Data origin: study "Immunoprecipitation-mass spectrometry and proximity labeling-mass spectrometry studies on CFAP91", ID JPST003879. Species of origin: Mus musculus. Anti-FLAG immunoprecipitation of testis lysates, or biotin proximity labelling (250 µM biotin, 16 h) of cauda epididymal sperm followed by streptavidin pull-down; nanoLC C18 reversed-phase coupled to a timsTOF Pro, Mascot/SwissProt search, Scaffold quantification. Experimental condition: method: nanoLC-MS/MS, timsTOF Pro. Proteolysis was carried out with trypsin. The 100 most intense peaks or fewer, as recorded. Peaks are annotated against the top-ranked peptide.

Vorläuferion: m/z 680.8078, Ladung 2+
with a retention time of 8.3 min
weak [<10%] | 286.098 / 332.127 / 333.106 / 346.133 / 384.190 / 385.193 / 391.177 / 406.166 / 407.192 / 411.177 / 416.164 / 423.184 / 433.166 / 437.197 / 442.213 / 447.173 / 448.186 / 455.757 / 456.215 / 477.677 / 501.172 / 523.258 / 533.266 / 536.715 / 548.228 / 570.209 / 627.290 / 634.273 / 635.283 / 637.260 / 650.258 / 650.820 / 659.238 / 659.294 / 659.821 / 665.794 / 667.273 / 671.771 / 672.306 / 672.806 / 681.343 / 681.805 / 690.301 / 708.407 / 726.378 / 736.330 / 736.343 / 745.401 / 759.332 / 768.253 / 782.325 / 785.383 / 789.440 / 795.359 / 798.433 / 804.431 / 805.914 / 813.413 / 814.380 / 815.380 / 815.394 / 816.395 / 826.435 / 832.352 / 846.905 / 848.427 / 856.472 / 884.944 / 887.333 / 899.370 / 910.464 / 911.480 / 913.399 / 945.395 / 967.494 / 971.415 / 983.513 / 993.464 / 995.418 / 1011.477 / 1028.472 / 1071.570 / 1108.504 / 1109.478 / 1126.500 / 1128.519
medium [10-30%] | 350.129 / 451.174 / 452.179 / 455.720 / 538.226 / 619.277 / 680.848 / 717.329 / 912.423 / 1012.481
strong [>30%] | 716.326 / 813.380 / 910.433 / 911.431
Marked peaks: 391.177 = y3, 619.277 = y5, 716.326 = y6, 813.380 = y7, 407.192 = y7^2, 910.433 = y8, 455.720 = y8^2, 1011.477 = y9, 1126.500 = y10, 350.129 = b3, 451.174 = b4, 548.228 = b5, 795.359 = y7-H2O, 993.464 = y9-H2O, 1108.504 = y10-H2O, 1109.478 = y10-NH3, 332.127 = b3-H2O, 433.166 = b4-H2O, 423.184 = a4, 672.306 = parent-NH3^2, 635.283 = PPPPMD internal, 667.273 = PPPMDE internal, 672.806 = parent-NH3^2 isotope, 717.329 = y6 isotope, 814.380 = y7 isotope, 911.431 = y8 isotope
Peptide: SFDTPPPPMDEK
Estimated probability: 0.99
Modifications: none | Formula: C60H89N13O21S | Monoisotopic mass: 1359.6017 Da | Bond coverage: 7 of 11 | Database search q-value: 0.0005 | Organism: Mus musculus | Residues whose order the peaks leave open: S1-F2, P8-M9, D10-K12